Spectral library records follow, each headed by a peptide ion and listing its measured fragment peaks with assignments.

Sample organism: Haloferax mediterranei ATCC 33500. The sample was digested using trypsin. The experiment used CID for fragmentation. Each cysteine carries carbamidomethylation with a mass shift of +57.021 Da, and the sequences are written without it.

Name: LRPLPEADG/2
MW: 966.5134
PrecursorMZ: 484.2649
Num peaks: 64
69.033 17
70.064 82 Imm-P
92.015 18
115.021 29
118.030 23
123.986 30
129.109 17
136.070 18
143.081 34
160.041 25
173.056 18 y2-H2O
175.121 16
187.071 100
191.066 94 y2
192.007 15
210.023 80
211.146 24
212.107 18
214.117 20
221.091 14
226.099 16
232.144 19
241.998 28
244.124 27
253.166 28 b2-NH3
256.945 18
262.102 22 y3
269.120 14
270.192 81 b2
273.972 16
289.193 29 b5^2
318.617 34
326.690 21
350.075 15
354.209 34
371.227 21
379.731 26
389.242 41
390.139 15
395.165 14
410.501 24
412.276 31
413.166 58 int PEAD
414.163 15
424.894 13
439.700 18
441.242 22
446.746 53 b8^2
449.964 35
452.336 15 a4
466.991 14
470.185 25 y5-H2O
475.266 14 p-H2O^2
480.326 98 b4
488.195 35 y5
572.257 20
624.316 15
683.090 19
706.423 74 b6
707.437 34
759.463 15
777.469 71 b7
778.461 16
779.402 14
Chance of being right: 99%

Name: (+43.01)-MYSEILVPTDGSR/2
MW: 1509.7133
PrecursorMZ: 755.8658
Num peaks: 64
56.049 11
57.033 15
70.065 13 Imm-P
72.079 15 Imm-V
74.060 11 Imm-T
86.095 29 Imm-L/I
90.977 14
102.090 20
127.086 20
173.126 10
175.054 21 b1
187.103 13
199.143 10
244.166 12
249.124 10
313.189 9
319.174 9 y3
350.153 9
353.219 12
362.131 13
425.192 17
440.152 10
449.177 12
457.232 10
519.159 10
536.181 28 b4-H2O
541.277 13
554.185 33
570.400 20
574.783 9
596.251 10
615.259 10
625.618 17
632.295 100 y6
664.780 15
667.278 44 b5
668.268 21
673.329 10
676.341 12
676.896 10
683.345 14
685.293 15
688.055 18
731.371 48 y7
732.813 10
740.996 25
742.317 32
742.963 15
745.996 18
746.319 17
748.419 11
780.361 22 b6
796.364 20
844.456 27 y8
844.896 11
867.498 10
908.274 17
942.799 9
957.535 14 y9
961.469 13
974.792 17
1020.434 10
1056.410 10
1446.530 11
Chance of being right: 90%

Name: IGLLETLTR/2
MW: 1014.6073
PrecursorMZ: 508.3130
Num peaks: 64
57.317 5
70.064 4
72.081 24
84.080 6
86.096 100 Imm-L/I
101.070 10
129.101 6
137.076 6
140.064 5
144.120 5
156.114 5
171.112 18 b2
171.149 4
175.118 4 y1
178.153 4
185.125 9
199.181 7 int LL-CO
215.141 6
227.067 3
227.174 5 int LL
257.128 4
268.871 7
276.162 7 y2
277.115 3
284.198 21 b3
288.201 7
313.146 6
316.183 5 int TLT
321.714 7
339.165 4
339.200 3
359.242 6
360.162 3
369.281 10
389.244 8 y3
395.221 4
402.183 8
414.249 4 y7-H2O^2
423.262 7 y7^2
423.757 9
477.660 5
488.777 4
489.260 5
490.298 9 y4
499.811 5
501.246 4
501.732 4
526.312 4 b5
529.342 16
530.339 4
531.212 3
539.236 4
571.260 6
619.336 32 y5
630.259 5
732.420 20 y6
739.822 3
796.386 6
845.502 6 y7
852.963 4
855.431 3
879.350 4
902.531 23 y8
903.514 3
Chance of being right: 99%